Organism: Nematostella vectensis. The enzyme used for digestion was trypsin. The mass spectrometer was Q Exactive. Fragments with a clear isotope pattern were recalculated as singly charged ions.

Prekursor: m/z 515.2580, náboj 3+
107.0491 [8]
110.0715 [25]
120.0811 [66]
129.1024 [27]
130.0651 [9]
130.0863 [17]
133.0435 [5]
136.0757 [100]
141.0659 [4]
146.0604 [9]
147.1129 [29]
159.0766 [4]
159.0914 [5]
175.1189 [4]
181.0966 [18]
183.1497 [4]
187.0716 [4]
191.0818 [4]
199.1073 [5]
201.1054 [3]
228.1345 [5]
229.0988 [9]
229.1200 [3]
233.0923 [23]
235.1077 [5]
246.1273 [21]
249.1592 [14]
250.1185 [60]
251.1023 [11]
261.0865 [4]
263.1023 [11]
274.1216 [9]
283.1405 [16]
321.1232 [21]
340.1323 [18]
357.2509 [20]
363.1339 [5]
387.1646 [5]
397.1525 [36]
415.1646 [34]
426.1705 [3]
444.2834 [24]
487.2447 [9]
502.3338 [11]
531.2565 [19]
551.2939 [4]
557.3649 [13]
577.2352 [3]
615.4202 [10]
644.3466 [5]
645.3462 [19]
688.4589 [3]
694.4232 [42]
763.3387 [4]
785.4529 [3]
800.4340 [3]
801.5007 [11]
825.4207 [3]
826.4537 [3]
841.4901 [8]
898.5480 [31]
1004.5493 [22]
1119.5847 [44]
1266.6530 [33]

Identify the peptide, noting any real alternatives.
NYFDYFHLSPLK
Posterior probability: 0.99

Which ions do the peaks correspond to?
110.0715 → immonium H
120.0811 → immonium F
129.1024 → y1-H2O
130.0863 → y1-NH3
136.0757 → immonium Y
147.1129 → y1
235.1077 → int FD-CO
250.1185 → a2
261.0865 → b2-NH3
263.1023 → int FD
357.2509 → y3
444.2834 → y4
551.2939 → y9-H2O²⁺
557.3649 → y5
694.4232 → y6
841.4901 → y7
1004.5493 → y8
1119.5847 → y9
1266.6530 → y10

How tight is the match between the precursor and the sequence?
Calculation gives m/z 515.2575, hence an error of +0.9 ppm.

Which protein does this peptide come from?
Tudor domain-containing protein (NEMVEDRAFT_v1g246510, A7SP53), residues 3183 to 3194.

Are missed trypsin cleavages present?
There are none.